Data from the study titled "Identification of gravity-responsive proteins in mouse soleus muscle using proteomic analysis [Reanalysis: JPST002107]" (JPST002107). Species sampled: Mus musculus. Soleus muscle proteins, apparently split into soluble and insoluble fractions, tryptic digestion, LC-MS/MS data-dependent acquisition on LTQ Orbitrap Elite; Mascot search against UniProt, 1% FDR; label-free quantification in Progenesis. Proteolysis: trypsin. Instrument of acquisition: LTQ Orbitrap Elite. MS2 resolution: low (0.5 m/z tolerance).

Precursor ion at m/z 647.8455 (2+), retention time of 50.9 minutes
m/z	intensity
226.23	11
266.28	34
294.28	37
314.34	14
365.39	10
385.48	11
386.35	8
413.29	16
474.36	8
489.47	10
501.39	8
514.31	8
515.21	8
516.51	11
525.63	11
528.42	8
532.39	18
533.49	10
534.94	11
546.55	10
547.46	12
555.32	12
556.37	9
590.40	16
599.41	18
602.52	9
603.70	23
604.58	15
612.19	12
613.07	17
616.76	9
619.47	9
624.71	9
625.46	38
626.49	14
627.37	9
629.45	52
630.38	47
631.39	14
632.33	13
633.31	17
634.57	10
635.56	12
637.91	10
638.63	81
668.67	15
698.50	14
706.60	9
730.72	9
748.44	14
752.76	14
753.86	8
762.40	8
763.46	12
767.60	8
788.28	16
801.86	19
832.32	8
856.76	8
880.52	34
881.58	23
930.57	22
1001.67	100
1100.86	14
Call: H[Carbamidomethyl]VAYAVYSLSK
Confidence in the match: 60%
Other contenders: [Carbamidomethyl]-HVAYAVYSLSK 30%
Measured neutral mass: 1293.676 Da
Peaks accounted for (first sequence):
266.28  a2
294.28  b2
365.39  b3
501.39  y9^2
528.42  b4
599.41  b5
638.63  prec-H2O^2
698.50  b6
767.60  y7
930.57  y8 or b8-H2O
1001.67  y9